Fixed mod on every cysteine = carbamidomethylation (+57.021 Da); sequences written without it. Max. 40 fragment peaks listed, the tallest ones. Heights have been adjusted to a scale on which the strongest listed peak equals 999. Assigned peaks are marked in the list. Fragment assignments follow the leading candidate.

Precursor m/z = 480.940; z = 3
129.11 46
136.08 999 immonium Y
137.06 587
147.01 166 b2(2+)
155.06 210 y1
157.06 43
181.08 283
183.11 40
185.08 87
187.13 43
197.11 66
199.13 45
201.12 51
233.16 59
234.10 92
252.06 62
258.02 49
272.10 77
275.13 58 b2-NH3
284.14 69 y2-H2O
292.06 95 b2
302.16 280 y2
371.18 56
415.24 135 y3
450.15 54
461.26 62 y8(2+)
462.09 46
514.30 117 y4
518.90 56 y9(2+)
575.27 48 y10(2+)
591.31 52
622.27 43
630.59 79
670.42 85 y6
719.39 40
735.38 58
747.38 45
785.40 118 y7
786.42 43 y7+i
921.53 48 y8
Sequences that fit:
- YQLDK[Label:13C(6)15N(2)]DGVVLFK[Label:13C(6)15N(2)]	99%
Modifications: a heavy SILAC label on K5 and a heavy SILAC label on K12 | Elemental formula: C55[13C]12H105N11[15N]4O19 | Monoisotopic mass: 1439.7995 Da | Intensity explained: 55% | Bond coverage: 9 of 11 | From protein: Protein disulfide-isomerase (P4HB, P07237) | Position in protein: 196-207 | Organism: Homo sapiens | Order taken from the database: Y1-Q2, G7-V8

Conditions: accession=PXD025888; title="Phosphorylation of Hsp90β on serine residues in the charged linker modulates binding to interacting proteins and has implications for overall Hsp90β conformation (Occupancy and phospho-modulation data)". Derived from Homo sapiens. Spectra from Orbitrap Fusion. Fragment masses are of low resolution, good to about 0.5 m/z.